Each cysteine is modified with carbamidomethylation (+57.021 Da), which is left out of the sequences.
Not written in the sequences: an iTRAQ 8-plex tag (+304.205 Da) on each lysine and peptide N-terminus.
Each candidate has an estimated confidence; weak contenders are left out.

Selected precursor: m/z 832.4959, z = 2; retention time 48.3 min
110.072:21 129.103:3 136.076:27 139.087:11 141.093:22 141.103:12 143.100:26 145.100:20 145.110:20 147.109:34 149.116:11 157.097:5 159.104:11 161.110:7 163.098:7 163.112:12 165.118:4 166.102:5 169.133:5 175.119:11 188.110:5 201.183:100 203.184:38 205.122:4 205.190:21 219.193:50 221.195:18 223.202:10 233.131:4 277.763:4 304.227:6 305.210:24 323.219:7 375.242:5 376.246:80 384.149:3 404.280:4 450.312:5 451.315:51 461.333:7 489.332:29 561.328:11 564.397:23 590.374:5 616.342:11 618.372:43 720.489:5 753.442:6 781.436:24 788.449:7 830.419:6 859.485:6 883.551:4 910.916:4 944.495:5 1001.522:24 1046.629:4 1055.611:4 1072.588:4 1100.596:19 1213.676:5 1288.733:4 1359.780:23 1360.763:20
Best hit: ALEYYGVLK
Confidence in the match: confident
Mods: only the fixed ones
Elemental formula: C65[13C]14H126N16[15N]2O20
Theoretical neutral mass: 1662.9806 Da
Error: -2.0 ppm
Bond coverage: 8 of 8
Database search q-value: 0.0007
Measured neutral mass: 1662.977 Da
Residues the ladder does not order: none
Fragment annotation: 451.32 is y(1); 564.40 is y(2); 720.49 is y(4); 883.55 is y(5); 1046.63 is y(6); 1288.73 is y(8); 376.25 is b(1); 489.33 is b(2); 618.37 is b(3); 781.44 is b(4); 944.50 is b(5); 1001.52 is b(6); 1100.60 is b(7); 1213.68 is b(8); 461.33 is a(2); 590.37 is a(3); 753.44 is a(4); 1072.59 is a(7); 136.08 is imm(Y); 305.21 is whole tag

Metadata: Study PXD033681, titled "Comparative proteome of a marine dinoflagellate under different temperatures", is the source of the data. Sampled organism(s): Prorocentrum donghaiense. The study asks how temperature changes the proteome of the marine dinoflagellate Prorocentrum donghaiense. Cultures were acclimated semi-continuously at 19, 22, 25 and 28 °C, and two biological replicates per temperature were combined in one iTRAQ 8-plex set that was fractionated before LC-MS/MS. Trizol protein extraction, reduction/alkylation, trypsin digestion, C18 desalting, iTRAQ 8-plex labelling, high-pH reversed-phase fractionation, nano-LC-MS/MS on a Q Exactive. The sample: material: cells; medium: K medium in filtered seawater (30 psu); itraq mix: 19, 22, 25 and 28 °C, two biological replicates each. The peptides result from digestion with trypsin. Spectra were recorded on Q Exactive using HCD fragmentation.